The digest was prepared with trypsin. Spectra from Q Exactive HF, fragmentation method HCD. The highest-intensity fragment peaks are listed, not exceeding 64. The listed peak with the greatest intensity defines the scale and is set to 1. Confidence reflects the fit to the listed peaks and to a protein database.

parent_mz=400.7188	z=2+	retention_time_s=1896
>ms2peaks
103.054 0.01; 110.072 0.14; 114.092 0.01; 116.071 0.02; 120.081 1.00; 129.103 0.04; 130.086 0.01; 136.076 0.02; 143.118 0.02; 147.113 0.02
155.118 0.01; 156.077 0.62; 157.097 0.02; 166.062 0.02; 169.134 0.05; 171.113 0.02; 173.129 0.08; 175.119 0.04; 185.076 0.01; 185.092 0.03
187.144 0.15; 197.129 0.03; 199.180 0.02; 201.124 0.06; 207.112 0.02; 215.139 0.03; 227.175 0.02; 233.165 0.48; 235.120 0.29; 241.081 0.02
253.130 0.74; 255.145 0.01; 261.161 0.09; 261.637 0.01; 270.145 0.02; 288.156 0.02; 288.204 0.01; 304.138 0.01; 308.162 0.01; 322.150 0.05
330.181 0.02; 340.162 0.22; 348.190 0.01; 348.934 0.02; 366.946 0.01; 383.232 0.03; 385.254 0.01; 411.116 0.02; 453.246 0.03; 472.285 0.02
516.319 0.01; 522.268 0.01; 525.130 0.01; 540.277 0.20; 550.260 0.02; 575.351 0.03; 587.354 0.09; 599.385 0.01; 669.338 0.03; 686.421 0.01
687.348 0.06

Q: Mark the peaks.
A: 110.072 [Imm-H], 120.081 [Imm-F], 156.077 [y1], 157.097 [internal SP-CO], 173.129 [internal SI-CO], 185.092 [internal SP], 201.124 [internal SI], 233.165 [a2], 235.120 [y2-H2O], 253.130 [y2], 261.161 [b2], 261.637 [y5-H2O++], 270.145 [internal SIS-H2O], 288.156 [internal SIS], 322.150 [y3-H2O], 330.181 [b3-H2O], 340.162 [y3], 348.190 [b3], 453.246 [y4], 522.268 [y5-H2O], 540.277 [y5], 669.338 [y6-H2O], 687.348 [y6]

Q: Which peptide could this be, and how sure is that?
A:
* LFSISPH	secure